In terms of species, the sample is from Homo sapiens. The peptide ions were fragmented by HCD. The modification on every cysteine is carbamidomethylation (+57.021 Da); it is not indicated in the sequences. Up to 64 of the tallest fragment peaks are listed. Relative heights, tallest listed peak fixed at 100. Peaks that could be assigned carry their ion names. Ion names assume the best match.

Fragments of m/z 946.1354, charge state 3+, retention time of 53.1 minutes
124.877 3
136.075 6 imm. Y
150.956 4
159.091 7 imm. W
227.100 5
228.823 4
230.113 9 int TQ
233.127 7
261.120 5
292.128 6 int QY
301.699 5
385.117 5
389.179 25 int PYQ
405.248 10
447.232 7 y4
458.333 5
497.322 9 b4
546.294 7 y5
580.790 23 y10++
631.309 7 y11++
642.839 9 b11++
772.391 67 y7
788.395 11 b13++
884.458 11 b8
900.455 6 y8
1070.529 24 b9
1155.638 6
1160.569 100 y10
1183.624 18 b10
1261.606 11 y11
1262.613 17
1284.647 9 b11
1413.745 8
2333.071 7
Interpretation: RNLLENSGWITQYTPYQPEVSQGR
Probability correct: 90%
Modifications: none
Molecular formula: C125H190N36O40
Theoretical neutral mass: 2835.3940 Da
Mass error: -3.4 ppm
Protein: Glycine dehydrogenase (decarboxylating), mitochondrial (GLDC, P23378)
Neutral mass: 2835.384 Da
Residues the ladder does not order: R1-L4, E5-G8, Q12-Y13, P15-Y16, P18-E19, S21-R24